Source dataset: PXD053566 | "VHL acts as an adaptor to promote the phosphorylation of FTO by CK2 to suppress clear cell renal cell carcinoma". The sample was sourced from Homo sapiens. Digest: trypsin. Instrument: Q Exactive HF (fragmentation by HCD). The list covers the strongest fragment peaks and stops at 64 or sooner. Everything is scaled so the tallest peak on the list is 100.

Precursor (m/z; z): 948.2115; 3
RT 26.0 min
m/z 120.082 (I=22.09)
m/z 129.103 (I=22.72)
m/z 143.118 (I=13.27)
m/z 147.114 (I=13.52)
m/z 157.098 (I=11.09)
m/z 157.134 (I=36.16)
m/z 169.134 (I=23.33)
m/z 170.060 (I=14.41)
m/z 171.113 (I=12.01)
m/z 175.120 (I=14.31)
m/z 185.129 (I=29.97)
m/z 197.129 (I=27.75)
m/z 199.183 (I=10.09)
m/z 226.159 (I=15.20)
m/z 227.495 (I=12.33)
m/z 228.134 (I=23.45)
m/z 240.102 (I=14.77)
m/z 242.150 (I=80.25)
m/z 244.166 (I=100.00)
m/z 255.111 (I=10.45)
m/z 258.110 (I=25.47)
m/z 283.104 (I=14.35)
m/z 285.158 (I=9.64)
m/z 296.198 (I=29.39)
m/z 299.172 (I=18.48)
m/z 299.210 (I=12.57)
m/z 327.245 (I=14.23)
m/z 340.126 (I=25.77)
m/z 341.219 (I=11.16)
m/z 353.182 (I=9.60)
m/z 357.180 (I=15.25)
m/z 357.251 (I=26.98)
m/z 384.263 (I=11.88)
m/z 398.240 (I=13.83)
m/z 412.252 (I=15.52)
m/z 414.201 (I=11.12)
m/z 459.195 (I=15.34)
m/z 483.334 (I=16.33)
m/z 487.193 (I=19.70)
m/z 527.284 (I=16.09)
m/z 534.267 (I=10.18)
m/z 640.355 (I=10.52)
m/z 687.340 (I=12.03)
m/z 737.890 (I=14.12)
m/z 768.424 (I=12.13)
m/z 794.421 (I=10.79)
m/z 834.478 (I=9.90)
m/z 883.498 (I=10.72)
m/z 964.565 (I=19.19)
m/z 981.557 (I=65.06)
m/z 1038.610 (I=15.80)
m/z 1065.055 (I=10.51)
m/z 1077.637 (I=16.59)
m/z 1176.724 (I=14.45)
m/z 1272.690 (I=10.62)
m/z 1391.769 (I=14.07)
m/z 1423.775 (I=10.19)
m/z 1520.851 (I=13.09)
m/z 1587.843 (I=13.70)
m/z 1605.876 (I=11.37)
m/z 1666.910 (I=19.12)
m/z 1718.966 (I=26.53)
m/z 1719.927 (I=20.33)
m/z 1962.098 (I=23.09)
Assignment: ALGLGVEQLPVVFEDVVLH[Carbamidomethyl]QATILPK (very weak)
Neutral mass: 2841.613 Da
Peak labels:
y1: 147.114
y2: 244.166
y3: 357.251
y8: 964.565
y10: 1176.724
y15++: 883.498
y17: 1962.098
y17++: 981.557
b2: 185.129
b3: 242.150
b5: 412.252
b7: 640.355
b8: 768.424
b11: 1077.637
b16: 1666.910
y1-H2O: 129.103
a2: 157.134
a5: 384.263
internal-LG-CO: 143.118
internal-GV: 157.098
internal-PV-CO: 169.134
internal-LG: 171.113
internal-PV: 197.129
internal-GLG: 228.134
internal-EQ: 258.110
internal-PVV: 296.198
internal-LGLG: 341.219
internal-VEQ: 357.180
internal-GVEQ: 414.201
internal-PVVFED: 687.340
immonium F: 120.082